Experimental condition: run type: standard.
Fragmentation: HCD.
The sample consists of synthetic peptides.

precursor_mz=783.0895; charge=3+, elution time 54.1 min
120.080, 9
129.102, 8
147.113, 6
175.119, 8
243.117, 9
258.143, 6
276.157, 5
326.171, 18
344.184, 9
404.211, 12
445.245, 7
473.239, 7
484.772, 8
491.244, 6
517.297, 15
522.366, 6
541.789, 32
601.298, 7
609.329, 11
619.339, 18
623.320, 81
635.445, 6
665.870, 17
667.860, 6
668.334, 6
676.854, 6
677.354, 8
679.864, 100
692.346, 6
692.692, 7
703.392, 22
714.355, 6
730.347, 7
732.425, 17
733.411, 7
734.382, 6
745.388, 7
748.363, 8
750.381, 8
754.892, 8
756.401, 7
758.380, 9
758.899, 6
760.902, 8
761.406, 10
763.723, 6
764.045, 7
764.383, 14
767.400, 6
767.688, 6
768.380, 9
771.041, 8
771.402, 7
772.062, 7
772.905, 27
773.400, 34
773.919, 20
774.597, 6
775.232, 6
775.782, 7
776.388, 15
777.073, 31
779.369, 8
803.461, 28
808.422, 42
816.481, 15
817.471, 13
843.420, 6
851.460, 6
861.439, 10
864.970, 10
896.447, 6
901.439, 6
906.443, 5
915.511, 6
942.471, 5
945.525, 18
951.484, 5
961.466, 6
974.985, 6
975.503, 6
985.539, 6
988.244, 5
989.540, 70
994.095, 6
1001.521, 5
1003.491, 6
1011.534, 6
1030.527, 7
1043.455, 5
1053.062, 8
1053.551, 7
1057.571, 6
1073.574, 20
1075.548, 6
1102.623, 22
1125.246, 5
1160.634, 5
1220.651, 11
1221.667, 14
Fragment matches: {"y1 +R": 175.119, "y5": 619.339, "y6 +L": 732.425, "y7 +A": 803.461, "y8 +W": 989.540, "y9 +I": 1102.623, "y12^2 +HNY": 758.899, "y17^2": 1053.062, "b3 +IET": 344.184, "b8^2": 484.772, "b9^2 +N": 541.789, "b10^2 +Y": 623.320, "b11^2 +I": 679.864, "b12^2 +W": 772.905, "b13^2 +A": 808.422, "b14^2 +L": 864.970, "b17^2 +TET": 1030.527, "y12-NH3^2": 750.381, "b3-H2O": 326.171, "b12-NH3^2": 764.383, "imm(F)": 120.080, "b12^2 isotope": 773.400}
Proposed peptide: IETLRFAHNYIWALTETLR
Reliability: very high, 99%
Runners-up: none close
Modifications: none; Precursor error: -0.8 ppm; Intensity explained: 47%; Bonds covered: 12 of 18; Measured neutral mass: 2346.247 Da